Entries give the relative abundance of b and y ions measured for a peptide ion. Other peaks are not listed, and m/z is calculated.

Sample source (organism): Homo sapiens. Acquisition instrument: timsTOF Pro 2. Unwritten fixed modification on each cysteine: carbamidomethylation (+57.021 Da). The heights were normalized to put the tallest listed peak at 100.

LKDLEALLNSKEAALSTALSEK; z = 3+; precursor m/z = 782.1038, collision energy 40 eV
242.19 <46>[b(2)] 276.16 <39>[y(2)] 357.21 <39>[b(3)] 363.19 <46>[y(3)] 424.74 <38>[y(8)^2]
470.30 <94>[b(4)] 476.27 <40>[y(4)] 547.31 <18>[y(5)] 599.34 <26>[b(5)] 624.35 <26>[y(12)^2]
648.36 <37>[y(6)] 667.86 <47>[y(13)^2] 670.38 <34>[b(6)] 677.88 <55>[b(12)^2] 713.40 <80>[b(13)^2]
724.88 <89>[y(14)^2] 735.39 <51>[y(7)] 748.92 <34>[b(14)^2] 781.43 <35>[y(15)^2] 783.46 <40>[b(7)]
805.46 <40>[b(15)^2] 837.97 <32>[y(16)^2] 848.47 <29>[y(8)] 873.49 <62>[y(17)^2] 896.55 <20>[b(8)]
919.51 <27>[y(9)] 935.02 <34>[b(18)^2] 938.01 <30>[y(18)^2] 990.55 <62>[y(10)] 991.56 <27>[b(19)^2]
994.55 <47>[y(19)^2] 1010.59 <23>[b(9)] 1052.06 <100>[y(20)^2] 1097.62 <23>[b(10)] 1116.11 <54>[y(21)^2]
1119.59 <39>[y(11)] 1247.68 <5>[y(12)] 1496.83 <23>[b(14)] 1609.92 <19>[b(15)]

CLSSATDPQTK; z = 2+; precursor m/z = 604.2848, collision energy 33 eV
274.12 <57>[b(2)] 361.15 <31>[b(3)] 473.27 <25>[y(4)] 519.22 <39>[b(5)] 588.30 <30>[y(5)]
620.27 <37>[b(6)] 689.35 <21>[y(6)] 735.30 <40>[b(7)] 760.38 <44>[y(7)] 847.42 <100>[y(8)]
934.45 <48>[y(9)] 960.41 <7>[b(9)] 1047.53 <16>[y(10)] 1061.46 <29>[b(10)]

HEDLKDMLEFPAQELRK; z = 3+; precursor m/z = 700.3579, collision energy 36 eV
267.11 <83>[b(2)] 312.16 <15>[b(5)^2] 382.14 <29>[b(3)] 416.30 <54>[y(3)] 421.25 <100>[y(7)^2]
435.19 <51>[b(7)^2] 491.74 <56>[b(8)^2] 494.78 <87>[y(8)^2] 495.22 <44>[b(4)] 545.34 <34>[y(4)]
556.26 <64>[b(9)^2] 559.30 <44>[y(9)^2] 623.31 <63>[b(5)] 629.79 <57>[b(10)^2] 673.40 <49>[y(5)]
681.37 <50>[y(11)^2] 738.34 <47>[b(6)] 744.44 <49>[y(6)] 841.49 <81>[y(7)] 842.39 <60>[b(14)^2]
869.38 <24>[b(7)] 898.93 <49>[b(15)^2] 916.98 <26>[y(15)^2] 976.98 <40>[b(16)^2] 981.50 <42>[y(16)^2]
982.47 <30>[b(8)] 988.56 <34>[y(8)] 1111.51 <56>[b(9)] 1117.60 <35>[y(9)] 1230.68 <35>[y(10)]
1258.58 <25>[b(10)]

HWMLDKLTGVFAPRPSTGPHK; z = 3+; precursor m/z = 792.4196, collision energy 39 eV
284.17 <83>[y(2)] 324.15 <84>[b(2)] 455.19 <87>[b(3)] 488.77 <39>[y(9)^2] 568.27 <36>[b(4)]
597.82 <77>[y(11)^2] 664.84 <41>[b(11)^2] 683.30 <72>[b(5)] 726.39 <66>[y(14)^2] 782.93 <65>[y(15)^2]
811.39 <42>[b(6)] 826.94 <23>[b(14)^2] 846.98 <49>[y(16)^2] 879.48 <39>[y(8)] 904.49 <31>[y(17)^2]
924.48 <63>[b(7)] 961.04 <6>[y(18)^2] 969.51 <100>[b(17)^2] 976.53 <27>[y(9)] 1025.52 <27>[b(8)]
1026.56 <87>[y(19)^2] 1046.54 <43>[b(19)^2] 1047.57 <29>[y(10)] 1082.55 <39>[b(9)] 1115.07 <96>[b(20)^2]
1119.60 <37>[y(20)^2] 1194.64 <41>[y(11)] 1451.78 <37>[y(14)]

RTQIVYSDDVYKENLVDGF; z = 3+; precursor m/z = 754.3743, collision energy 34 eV
338.13 <100>[y(3)] 437.20 <15>[y(4)] 499.30 <32>[b(4)] 539.76 <76>[b(9)^2] 550.29 <54>[y(5)]
589.30 <70>[b(10)^2] 598.37 <46>[b(5)] 761.43 <47>[b(6)] 848.46 <38>[b(7)] 856.42 <76>[b(14)^2]
912.96 <63>[b(15)^2] 962.49 <36>[b(16)^2] 963.49 <56>[b(8)] 1078.52 <60>[b(9)] 1084.53 <28>[y(9)]
1298.63 <42>[y(11)] 1340.65 <43>[b(11)]

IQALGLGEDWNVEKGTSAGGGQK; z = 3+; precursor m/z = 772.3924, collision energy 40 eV
242.15 <31>[b(2)] 275.17 <37>[y(2)] 313.19 <29>[b(3)] 353.18 <10>[y(8)^2] 426.27 <23>[b(4)]
446.24 <48>[y(5)] 483.29 <33>[b(5)] 517.27 <63>[y(6)] 559.79 <54>[y(12)^2] 596.38 <25>[b(6)]
604.30 <29>[y(7)] 616.82 <28>[y(13)^2] 653.40 <29>[b(7)] 709.85 <57>[y(14)^2] 762.37 <56>[y(9)]
767.37 <9>[y(15)^2] 856.44 <32>[b(16)^2] 860.40 <45>[y(17)^2] 890.47 <31>[y(10)] 897.47 <26>[b(9)]
916.94 <26>[y(18)^2] 945.45 <55>[y(19)^2] 1002.00 <45>[y(20)^2] 1019.51 <22>[y(11)] 1037.51 <100>[y(21)^2]
1085.03 <37>[b(22)^2] 1101.54 <15>[y(22)^2] 1118.58 <69>[y(12)] 1232.62 <33>[y(13)] 1425.70 <13>[b(13)]

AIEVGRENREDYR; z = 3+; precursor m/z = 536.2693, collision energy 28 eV
314.17 <25>[b(3)] 338.18 <59>[y(2)] 413.24 <16>[b(4)] 426.70 <23>[y(6)^2] 491.22 <30>[y(7)^2]
513.28 <14>[b(9)^2] 577.80 <16>[b(10)^2] 582.25 <12>[y(4)] 626.36 <9>[b(6)] 635.31 <100>[b(11)^2]
647.32 <21>[y(10)^2] 711.84 <16>[y(11)^2] 716.84 <17>[b(12)^2] 755.40 <20>[b(7)] 768.38 <18>[y(12)^2]

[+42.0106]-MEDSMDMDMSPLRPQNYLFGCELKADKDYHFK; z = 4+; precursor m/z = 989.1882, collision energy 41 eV
303.10 <86>[b(2)] 418.13 <53>[b(3)] 505.16 <100>[b(4)] 594.30 <50>[y(4)] 636.20 <58>[b(5)]
709.33 <55>[y(5)] 751.23 <43>[b(6)] 882.27 <46>[b(7)] 997.29 <49>[b(8)] 1023.49 <78>[y(8)]
1074.51 <22>[y(17)^2] 1128.34 <90>[b(9)] 1187.07 <73>[y(19)^2] 1215.37 <38>[b(10)]

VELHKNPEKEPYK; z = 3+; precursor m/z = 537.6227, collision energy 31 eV
229.12 <26>[b(2)] 310.18 <44>[y(2)] 397.21 <4>[y(6)^2] 407.23 <33>[y(3)] 445.73 <41>[y(7)^2]
474.25 <47>[b(8)^2] 536.27 <24>[y(4)] 538.30 <88>[b(9)^2] 566.80 <31>[y(9)^2] 602.82 <54>[b(10)^2]
607.36 <29>[b(5)] 635.33 <28>[y(10)^2] 651.35 <41>[b(11)^2] 664.37 <30>[y(5)] 691.88 <29>[y(11)^2]
721.40 <24>[b(6)] 732.88 <41>[b(12)^2] 756.40 <100>[y(12)^2] 793.41 <37>[y(6)] 890.46 <23>[y(7)]
947.49 <21>[b(8)] 1004.50 <30>[y(8)] 1132.60 <36>[y(9)]

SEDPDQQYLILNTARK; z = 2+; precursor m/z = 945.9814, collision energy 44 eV
332.11 <50>[b(3)] 544.19 <47>[b(5)] 589.34 <56>[y(5)] 672.25 <76>[b(6)] 702.43 <52>[y(6)]
800.31 <7>[b(7)] 815.51 <52>[y(7)] 928.59 <100>[y(8)] 963.37 <27>[b(8)] 1076.45 <55>[b(9)]
1091.66 <91>[y(9)] 1189.54 <37>[b(10)] 1219.72 <18>[y(10)] 1347.77 <34>[y(11)] 1462.80 <9>[y(12)]
1588.75 <7>[b(14)]